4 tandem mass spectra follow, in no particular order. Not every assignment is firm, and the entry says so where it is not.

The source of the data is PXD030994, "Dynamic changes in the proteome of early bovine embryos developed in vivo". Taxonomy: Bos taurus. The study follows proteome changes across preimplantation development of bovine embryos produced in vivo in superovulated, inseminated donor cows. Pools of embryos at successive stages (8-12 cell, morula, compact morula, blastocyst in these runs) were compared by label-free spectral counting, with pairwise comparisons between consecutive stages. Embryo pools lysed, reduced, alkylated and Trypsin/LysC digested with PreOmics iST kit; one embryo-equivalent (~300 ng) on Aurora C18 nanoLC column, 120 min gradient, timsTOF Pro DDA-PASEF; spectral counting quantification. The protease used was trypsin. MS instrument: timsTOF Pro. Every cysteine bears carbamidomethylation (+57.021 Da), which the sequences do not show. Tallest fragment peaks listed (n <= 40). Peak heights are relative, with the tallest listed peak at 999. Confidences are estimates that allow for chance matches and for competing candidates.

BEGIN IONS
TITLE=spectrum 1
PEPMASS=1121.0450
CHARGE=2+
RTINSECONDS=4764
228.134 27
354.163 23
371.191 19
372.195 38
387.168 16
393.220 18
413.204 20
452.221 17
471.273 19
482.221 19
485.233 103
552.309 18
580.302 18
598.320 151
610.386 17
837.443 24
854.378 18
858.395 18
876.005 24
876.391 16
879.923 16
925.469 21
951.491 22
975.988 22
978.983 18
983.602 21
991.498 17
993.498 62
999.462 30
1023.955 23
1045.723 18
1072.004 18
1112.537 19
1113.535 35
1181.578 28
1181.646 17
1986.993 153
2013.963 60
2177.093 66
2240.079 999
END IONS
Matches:
1. VQQELPFM[Oxidation]ATENIIM[Dioxidation]AMVK: very low, 20%
2. VQQELPFM[Oxidation]ATENIIMAM[Dioxidation]VK: very low, 15%
Positional isomers that this scan does not fully resolve.
Fragment assignments (first sequence): 228.134 b2; 485.233 b4; 580.302 b5-H2O; 598.320 b5; 837.443 y7; 925.469 b8-CH4SO; 951.491 y8; 1112.537 prec-NH3 2+; 1181.578 y10; 2013.963 y17

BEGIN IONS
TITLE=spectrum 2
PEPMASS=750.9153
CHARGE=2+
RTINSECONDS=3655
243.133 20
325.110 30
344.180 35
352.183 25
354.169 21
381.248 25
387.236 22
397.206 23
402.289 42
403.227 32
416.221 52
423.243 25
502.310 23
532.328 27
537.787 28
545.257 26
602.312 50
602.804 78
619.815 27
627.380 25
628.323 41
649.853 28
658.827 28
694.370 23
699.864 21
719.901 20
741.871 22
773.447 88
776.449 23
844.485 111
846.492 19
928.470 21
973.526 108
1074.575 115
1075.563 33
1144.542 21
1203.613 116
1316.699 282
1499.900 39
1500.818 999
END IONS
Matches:
1. LAIETEAELERVK: very high, 99%
PTMs: none
Precursor mass error: -2.3 ppm
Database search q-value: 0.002
From protein: Major vault protein (MVP, Q3SYU9)
Residues: 751-763
Order not fixed by the main ion series: E8-R11, V12-K13
Fragment assignments: 344.180 int IET; 537.787 y9 2+; 602.312 y10 2+; 619.815 b11-NH3 2+; 627.380 y5-NH3; 628.323 b11 2+; 649.853 y11-H2O 2+; 694.370 y12 2+; 773.447 y6; 844.485 y7; 973.526 y8; 1074.575 y9; 1203.613 y10; 1316.699 y11; 1500.818 prec

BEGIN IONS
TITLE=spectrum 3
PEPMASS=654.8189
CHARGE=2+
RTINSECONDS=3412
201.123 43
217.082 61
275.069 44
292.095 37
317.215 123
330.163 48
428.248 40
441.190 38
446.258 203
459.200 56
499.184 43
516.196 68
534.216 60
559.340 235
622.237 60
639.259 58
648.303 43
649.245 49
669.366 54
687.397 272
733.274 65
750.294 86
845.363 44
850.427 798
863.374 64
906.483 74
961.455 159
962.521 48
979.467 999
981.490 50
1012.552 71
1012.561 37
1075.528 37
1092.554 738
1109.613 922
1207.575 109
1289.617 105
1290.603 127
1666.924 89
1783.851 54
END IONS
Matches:
1. TDLEM[Dioxidation]QIEGLK: high, 90%
PTMs: dioxidation on M5
Precursor mass error: -3.5 ppm
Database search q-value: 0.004
Order not fixed by the main ion series: G9-K11
Fragment assignments: 217.082 b2; 292.095 int M[Dioxidation]Q; 317.215 y3; 330.163 b3; 428.248 y4-H2O; 441.190 b4-H2O; 446.258 y4; 459.200 b4; 534.216 int LEM[Dioxidation]Q; 559.340 y5; 622.237 b5; 687.397 y6; 750.294 b6; 845.363 b7-H2O; 850.427 y7; 863.374 b7; 961.455 y8-H2O; 979.467 y8; 1075.528 y9-NH3; 1092.554 y9; 1207.575 y10

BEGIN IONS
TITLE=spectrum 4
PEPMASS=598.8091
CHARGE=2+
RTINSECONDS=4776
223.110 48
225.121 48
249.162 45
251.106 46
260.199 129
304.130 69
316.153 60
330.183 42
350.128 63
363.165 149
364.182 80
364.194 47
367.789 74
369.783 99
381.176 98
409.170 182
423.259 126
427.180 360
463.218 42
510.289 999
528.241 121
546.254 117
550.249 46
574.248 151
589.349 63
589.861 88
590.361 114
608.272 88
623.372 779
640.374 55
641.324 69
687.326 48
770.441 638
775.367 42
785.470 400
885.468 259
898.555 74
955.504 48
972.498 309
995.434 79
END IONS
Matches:
1. E[Dehydrated]LSDFISYLK: high, 85%
PTMs: dehydration on E1
Precursor mass error: -7.4 ppm
From protein: Protein disulfide-isomerase A3 (PDIA3, P38657)
Residues: 472-481
Order not fixed by the main ion series: E1-L2, L9-K10
Fragment assignments: 225.121 b2; 260.199 y2; 364.182 int ISY; 409.170 b4-H2O; 423.259 y3; 427.180 b4; 463.218 int LSDF; 510.289 y4; 546.254 a5; 574.248 b5; 623.372 y5; 687.326 b6; 770.441 y6; 885.468 y7; 972.498 y8